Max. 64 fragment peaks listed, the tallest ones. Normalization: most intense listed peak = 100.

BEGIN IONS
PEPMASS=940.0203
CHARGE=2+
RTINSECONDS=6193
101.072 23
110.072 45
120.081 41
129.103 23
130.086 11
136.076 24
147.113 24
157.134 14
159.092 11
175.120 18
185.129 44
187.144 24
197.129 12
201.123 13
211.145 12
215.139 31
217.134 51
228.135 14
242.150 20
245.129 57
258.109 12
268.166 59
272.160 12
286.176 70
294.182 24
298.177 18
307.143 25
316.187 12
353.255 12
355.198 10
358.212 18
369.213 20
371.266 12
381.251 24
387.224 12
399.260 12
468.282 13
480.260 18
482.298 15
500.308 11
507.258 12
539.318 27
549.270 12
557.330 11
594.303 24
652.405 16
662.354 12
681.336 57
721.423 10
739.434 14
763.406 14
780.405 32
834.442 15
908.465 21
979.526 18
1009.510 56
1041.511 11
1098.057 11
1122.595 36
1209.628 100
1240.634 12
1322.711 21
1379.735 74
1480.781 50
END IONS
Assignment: LATLTGLSLTQVSNWFK
Confidence: 99%
Close rivals: none in contention
Mods: none; Molecular formula: C87H139N21O25; Monoisotopic mass: 1878.0251 Da; Share of listed intensity explained: 71%; Bond coverage: 15 of 16; Taxon: Homo sapiens; Order not shown by the fragments: L1-A2
Fragment matches: 147.113 y1, 294.182 y2, 480.260 y3, 594.303 y4, 681.336 y5, 780.405 y6, 908.465 y7, 1009.510 y8, 1122.595 y9, 1209.628 y10, 1322.711 y11, 1379.735 y12, 1480.781 y13, 185.129 b2, 286.176 b3, 399.260 b4, 500.308 b5, 557.330 b6, 129.103 y1-H2O, 130.086 y1-NH3, 268.166 b3-H2O, 381.251 b4-H2O, 482.298 b5-H2O, 539.318 b6-H2O, 652.405 b7-H2O, 739.434 b8-H2O, 157.134 a2, 371.266 a4, 187.144 internal TL-CO, 197.129 internal TL-H2O, 201.123 internal LS, 215.139 internal TL, 228.135 internal QV, 272.160 internal LTG, 298.177 internal TLT-H2O, 316.187 internal TLT, 387.224 internal ATLT, 101.072 immonium Q, 120.081 immonium F, 159.092 immonium W

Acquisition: The analysed material came from Homo sapiens. Experimental condition: material: kidney tissue; method: LC-MS/MS, Q Exactive HF. Proteolytic enzyme: trypsin. Fragmented using HCD.